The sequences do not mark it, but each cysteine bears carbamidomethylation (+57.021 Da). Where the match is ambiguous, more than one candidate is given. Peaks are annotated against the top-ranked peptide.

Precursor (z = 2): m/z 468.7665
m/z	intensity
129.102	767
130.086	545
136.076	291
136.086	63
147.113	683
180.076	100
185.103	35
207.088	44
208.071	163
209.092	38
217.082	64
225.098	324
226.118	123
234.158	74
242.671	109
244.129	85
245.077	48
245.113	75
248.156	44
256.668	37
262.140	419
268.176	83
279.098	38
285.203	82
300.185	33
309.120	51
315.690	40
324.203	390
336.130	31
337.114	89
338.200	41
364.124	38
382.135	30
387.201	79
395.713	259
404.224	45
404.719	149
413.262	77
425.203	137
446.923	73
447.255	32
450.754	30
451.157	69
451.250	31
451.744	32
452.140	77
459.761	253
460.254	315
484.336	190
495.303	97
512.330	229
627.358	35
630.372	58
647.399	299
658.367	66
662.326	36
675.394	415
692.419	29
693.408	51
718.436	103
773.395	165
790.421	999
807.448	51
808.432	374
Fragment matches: 147.11 y1 +K, 262.14 y2 +D, 425.20 y3 +Y, 808.43 y6 +RQV, 404.72 y6 2+, 285.20 b2 +KR, 413.26 b3 +Q, 512.33 b4 +V, 256.67 b4 2+, 675.39 b5 +Y, 338.20 b5 2+, 790.42 b6 +D, 395.71 b6 2+, 129.10 y1-H2O, 130.09 y1-NH3, 244.13 y2-H2O, 245.11 y2-NH3, 268.18 b2-NH3, 495.30 b4-NH3, 248.16 b4-NH3 2+, 658.37 b5-NH3, 773.40 b6-NH3, 387.20 b6-NH3 2+, 484.34 a4, 647.40 a5, 459.76 parent-H2O 2+, 460.25 parent-NH3 2+, 279.10 int. YD, 136.08 imm. Y
Putative IDs:
#1 KRQVYDK (99%)
Chemical formula: C41H69N13O12
Error: -0.4 ppm
Matched intensity: 73%
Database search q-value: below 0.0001
Protein: DnaJ homolog subfamily A member 2-like (LOC113501015, A0A7E5WAV9)
Organism: Trichoplusia ni
Order taken from the database: none

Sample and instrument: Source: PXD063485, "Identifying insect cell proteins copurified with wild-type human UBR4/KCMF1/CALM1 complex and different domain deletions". Taxon: Trichoplusia ni. Conditions of this sample: strain: High Five cells; material: purified recombinant human UBR4/KCMF1/CALM1 complex with copurified insect proteins; extract: HisTrap affinity and size-exclusion purification. Proteins were digested with trypsin. Peptides were fragmented with HCD and the spectra were recorded on Orbitrap Exploris 480.